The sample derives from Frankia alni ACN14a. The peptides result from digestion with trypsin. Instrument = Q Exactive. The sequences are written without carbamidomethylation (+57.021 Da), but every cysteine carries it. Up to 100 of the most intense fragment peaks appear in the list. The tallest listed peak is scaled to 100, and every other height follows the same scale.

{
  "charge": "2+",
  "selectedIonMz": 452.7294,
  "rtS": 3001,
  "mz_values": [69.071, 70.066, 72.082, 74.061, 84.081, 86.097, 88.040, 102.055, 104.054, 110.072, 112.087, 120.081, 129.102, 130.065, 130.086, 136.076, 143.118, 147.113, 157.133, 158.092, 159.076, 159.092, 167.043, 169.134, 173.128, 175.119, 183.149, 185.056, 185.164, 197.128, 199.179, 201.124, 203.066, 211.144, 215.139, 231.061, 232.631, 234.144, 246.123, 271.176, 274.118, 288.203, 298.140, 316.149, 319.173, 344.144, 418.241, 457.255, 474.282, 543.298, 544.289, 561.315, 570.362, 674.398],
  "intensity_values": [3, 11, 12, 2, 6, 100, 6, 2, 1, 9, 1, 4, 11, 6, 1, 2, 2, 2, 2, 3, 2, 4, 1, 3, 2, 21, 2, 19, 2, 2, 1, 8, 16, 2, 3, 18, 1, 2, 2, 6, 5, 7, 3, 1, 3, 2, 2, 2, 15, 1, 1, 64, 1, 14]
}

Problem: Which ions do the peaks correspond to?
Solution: 86.097 immonium L/I, 561.315 y4, 175.119 y1, 231.061 b2, 203.066 a2, 474.282 y3, 674.398 y5, 201.124 IS internal, 288.203 y2, 271.176 y2-NH3, 88.040 a1, 274.118 SW internal, 159.092 immonium W, 158.092 y1-NH3, 173.128 IS-CO internal, 246.123 SW-CO internal, 344.144 b3, 457.255 y3-NH3, 316.149 a3, 112.087 immonium R-NH3, 544.289 y4-NH3

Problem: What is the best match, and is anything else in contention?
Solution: DDISWLR
Estimated probability: 99%

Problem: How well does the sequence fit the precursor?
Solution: Calc. m/z 452.7298, error -0.9 ppm.